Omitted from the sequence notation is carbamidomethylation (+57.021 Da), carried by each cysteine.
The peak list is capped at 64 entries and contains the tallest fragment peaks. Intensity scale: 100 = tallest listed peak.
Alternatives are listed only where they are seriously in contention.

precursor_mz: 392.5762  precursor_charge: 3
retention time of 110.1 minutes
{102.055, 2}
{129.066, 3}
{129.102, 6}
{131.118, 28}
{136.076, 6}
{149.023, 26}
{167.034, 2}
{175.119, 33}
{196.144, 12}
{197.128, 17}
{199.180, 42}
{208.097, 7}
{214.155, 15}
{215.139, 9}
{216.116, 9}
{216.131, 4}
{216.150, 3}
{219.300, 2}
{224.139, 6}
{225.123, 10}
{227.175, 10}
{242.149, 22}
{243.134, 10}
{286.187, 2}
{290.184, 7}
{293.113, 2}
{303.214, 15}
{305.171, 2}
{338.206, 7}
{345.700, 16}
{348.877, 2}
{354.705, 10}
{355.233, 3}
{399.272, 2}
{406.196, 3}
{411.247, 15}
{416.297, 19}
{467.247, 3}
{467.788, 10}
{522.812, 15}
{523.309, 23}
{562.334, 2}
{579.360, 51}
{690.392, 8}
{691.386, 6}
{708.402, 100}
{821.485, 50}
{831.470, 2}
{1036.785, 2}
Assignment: LQIIEYLKR - 99%
Mods: none
Theoretical neutral mass: 1174.7074 Da
Order not shown by the fragments: L1-Q2
Peak identities:
y1: 175.12
y2: 303.21
y3: 416.30
y4: 579.36
y4 2+: 290.18
y5: 708.40
y5 2+: 354.71
y6: 821.49
y6 2+: 411.25
y7 2+: 467.79
b2: 242.15
b3: 355.23
y2-NH3: 286.19
y3-NH3: 399.27
y4-NH3: 562.33
y5-H2O: 690.39
y5-H2O 2+: 345.70
y8-H2O 2+: 522.81
y8-NH3 2+: 523.31
b2-H2O: 224.14
b2-NH3: 225.12
b3-NH3: 338.21
a2: 214.16
internal-II-CO: 199.18
internal-IE-CO: 215.14
internal-II: 227.18
internal-IE: 243.13
internal-EY: 293.11
internal-IEY: 406.20
Imm-E: 102.06
Imm-Y: 136.08

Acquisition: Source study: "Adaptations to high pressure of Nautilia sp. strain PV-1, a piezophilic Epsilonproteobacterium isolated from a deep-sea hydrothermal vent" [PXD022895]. Source species: Nautilia sp. PV-1. Conditions of this sample: strain: PV-1; material: cells; genome: NZ_CP026530. The digest was prepared with trypsin. For these measurements the instrument was Q Exactive HF.